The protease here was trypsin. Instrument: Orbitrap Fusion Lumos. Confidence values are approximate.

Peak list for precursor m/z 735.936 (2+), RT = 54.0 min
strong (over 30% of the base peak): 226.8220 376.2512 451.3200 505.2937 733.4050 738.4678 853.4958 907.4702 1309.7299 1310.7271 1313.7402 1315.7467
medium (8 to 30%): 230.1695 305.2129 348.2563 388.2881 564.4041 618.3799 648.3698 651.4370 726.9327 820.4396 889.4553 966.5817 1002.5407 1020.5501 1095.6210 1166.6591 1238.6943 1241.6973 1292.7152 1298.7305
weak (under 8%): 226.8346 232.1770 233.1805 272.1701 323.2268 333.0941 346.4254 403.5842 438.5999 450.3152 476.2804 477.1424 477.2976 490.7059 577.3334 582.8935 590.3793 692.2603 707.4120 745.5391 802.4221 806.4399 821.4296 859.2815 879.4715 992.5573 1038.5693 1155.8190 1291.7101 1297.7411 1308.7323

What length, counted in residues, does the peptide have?
8 residues.

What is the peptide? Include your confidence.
{"[+304.2071]-AEIDSSIK[+304.2071]": "99%"}

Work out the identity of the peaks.
* 305.2129 = intact tag
* 348.2563 = a1
* 376.2512 = b1
* 451.3200 = y1
* 477.2976 = a2
* 505.2937 = b2
* 564.4041 = y2
* 590.3793 = a3
* 618.3799 = b3
* 651.4370 = y3
* 726.9327 = parent-18(2+)
* 733.4050 = b4
* 738.4678 = y4
* 802.4221 = b5-18
* 820.4396 = b5
* 853.4958 = y5
* 879.4715 = a6
* 889.4553 = b6-18
* 907.4702 = b6
* 966.5817 = y6
* 992.5573 = a7
* 1002.5407 = b7-18
* 1020.5501 = b7
* 1095.6210 = y7